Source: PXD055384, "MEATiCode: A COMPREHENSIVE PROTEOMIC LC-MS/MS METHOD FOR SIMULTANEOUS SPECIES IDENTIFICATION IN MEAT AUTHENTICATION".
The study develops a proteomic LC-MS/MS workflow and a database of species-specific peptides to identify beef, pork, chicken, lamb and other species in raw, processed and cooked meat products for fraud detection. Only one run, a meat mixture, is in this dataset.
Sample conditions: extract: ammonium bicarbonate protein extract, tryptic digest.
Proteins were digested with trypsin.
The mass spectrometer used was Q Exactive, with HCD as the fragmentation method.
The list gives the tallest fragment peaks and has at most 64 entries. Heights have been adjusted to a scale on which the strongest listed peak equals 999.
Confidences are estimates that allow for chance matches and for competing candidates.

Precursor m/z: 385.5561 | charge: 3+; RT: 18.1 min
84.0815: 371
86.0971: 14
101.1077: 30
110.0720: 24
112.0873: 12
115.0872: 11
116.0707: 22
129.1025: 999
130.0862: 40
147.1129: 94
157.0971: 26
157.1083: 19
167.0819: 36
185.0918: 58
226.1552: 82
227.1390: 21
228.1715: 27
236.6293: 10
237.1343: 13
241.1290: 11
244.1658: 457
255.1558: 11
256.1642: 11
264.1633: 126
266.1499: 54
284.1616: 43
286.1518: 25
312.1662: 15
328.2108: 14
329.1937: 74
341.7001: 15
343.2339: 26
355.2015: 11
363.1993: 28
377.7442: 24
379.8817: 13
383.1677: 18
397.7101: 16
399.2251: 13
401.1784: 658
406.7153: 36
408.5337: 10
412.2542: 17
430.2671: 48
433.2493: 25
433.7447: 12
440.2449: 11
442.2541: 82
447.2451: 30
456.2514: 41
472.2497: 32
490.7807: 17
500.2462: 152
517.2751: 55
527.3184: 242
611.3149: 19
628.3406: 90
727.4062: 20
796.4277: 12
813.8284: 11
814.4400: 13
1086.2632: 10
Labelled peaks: 147.1129 (y1), 244.1658 (y2), 343.2339 (y3), 430.2671 (y4), 527.3184 (y5), 264.1633 (y5^2), 328.2108 (y6^2), 377.7442 (y7^2), 286.1518 (b2), 401.1784 (b3), 500.2462 (b4), 628.3406 (b5), 363.1993 (b6^2), 406.7153 (b7^2), 456.2514 (b8^2), 129.1025 (y1-H2O), 130.0862 (y1-NH3), 226.1552 (y2-H2O), 227.1390 (y2-NH3), 412.2542 (y4-H2O), 255.1558 (y5-H2O^2), 383.1677 (b3-H2O), 611.3149 (b5-NH3), 397.7101 (b7-H2O^2), 447.2451 (b8-H2O^2), 472.2497 (a4), 379.8817 (parent-NH3^3), 157.0971 (internal PS-CO), 167.0819 (internal PS-H2O), 185.0918 (internal PS), 228.1715 (internal VK), 266.1499 (internal PSV-H2O), 284.1616 (internal PSV), 84.0815 (immonium K-NH3), 101.1077 (immonium K), 112.0873 (immonium R-NH3)
Candidates, best first:
1) REDVKPSVPK [0.99]
Chemical formula: C50H87N15O16; Monoisotopic mass: 1153.6455 Da; Error: +0.8 ppm; Intensity explained: 88%; Backbone bonds with an ion: 8 of 9; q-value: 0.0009; Precursor neutral mass: 1153.646 Da